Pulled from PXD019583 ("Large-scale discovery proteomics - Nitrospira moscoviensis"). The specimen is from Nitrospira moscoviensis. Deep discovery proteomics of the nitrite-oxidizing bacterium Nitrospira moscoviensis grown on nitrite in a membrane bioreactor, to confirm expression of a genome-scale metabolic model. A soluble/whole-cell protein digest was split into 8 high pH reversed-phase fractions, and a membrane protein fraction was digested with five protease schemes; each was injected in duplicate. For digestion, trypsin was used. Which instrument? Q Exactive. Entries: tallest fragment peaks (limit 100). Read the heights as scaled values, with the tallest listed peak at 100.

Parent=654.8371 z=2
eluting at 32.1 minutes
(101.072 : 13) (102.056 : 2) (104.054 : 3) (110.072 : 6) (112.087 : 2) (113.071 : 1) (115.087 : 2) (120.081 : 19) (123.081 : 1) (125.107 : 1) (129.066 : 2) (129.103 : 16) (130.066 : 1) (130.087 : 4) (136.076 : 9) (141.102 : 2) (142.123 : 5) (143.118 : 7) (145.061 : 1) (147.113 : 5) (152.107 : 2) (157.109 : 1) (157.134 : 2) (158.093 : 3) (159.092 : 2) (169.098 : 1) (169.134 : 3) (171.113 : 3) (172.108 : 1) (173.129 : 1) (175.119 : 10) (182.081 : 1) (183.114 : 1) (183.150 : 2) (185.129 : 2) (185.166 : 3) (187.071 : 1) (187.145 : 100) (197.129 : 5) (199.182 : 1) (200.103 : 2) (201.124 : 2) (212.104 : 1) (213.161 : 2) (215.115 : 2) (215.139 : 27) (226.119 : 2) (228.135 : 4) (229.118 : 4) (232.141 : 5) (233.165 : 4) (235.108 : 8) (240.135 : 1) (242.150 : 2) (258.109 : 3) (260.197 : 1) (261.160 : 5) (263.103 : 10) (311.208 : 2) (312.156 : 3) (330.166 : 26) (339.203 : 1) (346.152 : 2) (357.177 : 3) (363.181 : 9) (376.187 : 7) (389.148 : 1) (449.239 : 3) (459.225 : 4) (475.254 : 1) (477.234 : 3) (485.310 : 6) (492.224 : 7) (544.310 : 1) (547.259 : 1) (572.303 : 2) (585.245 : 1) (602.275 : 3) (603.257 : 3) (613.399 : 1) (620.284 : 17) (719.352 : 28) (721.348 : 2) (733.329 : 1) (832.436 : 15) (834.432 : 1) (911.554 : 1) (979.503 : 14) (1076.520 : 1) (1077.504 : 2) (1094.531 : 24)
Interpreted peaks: 175.119: y1 +R; 232.141: y2 +G; 363.181: y3 +M; 492.224: y4 +E; 620.284: y5 +Q; 719.352: y6 +V; 832.436: y7 +L; 979.503: y8 +F; 1094.531: y9 +D; 215.139: b2 +TL; 330.166: b3 +D; 477.234: b4 +F; 157.109: y1-H2O; 158.093: y1-NH3; 215.115: y2-NH3; 346.152: y3-NH3; 602.275: y5-H2O; 603.257: y5-NH3; 1076.520: y9-H2O; 1077.504: y9-NH3; 197.129: b2-H2O; 312.156: b3-H2O; 459.225: b4-H2O; 187.145: a2; 449.239: a4; 185.166: LV-CO internal; 201.124: LD-CO internal; 213.161: LV internal; 228.135: VQ internal; 229.118: LD internal; 233.165: FL-CO internal; 235.108: DF-CO internal; 258.109: QE internal; 261.160: FL internal; 263.103: DF internal; 357.177: VQE internal; 376.187: LDF internal; 389.148: QEM internal; 475.254: DFLV internal; 101.072: imm(Q); 102.056: imm(E); 104.054: imm(M); 112.087: imm(R-NH3); 120.081: imm(F)
First choice: TLDFLVQEMGR
ID confidence: 99%
Modified residues: none; Elemental formula: C57H93N15O18S; Monoisotopic mass: 1307.6544 Da; Precursor error: +4.0 ppm; Explained intensity: 77%; Protein: Stress-induced protein (NITMOv2_2080, A0A0K2GD28); Residues: 243-253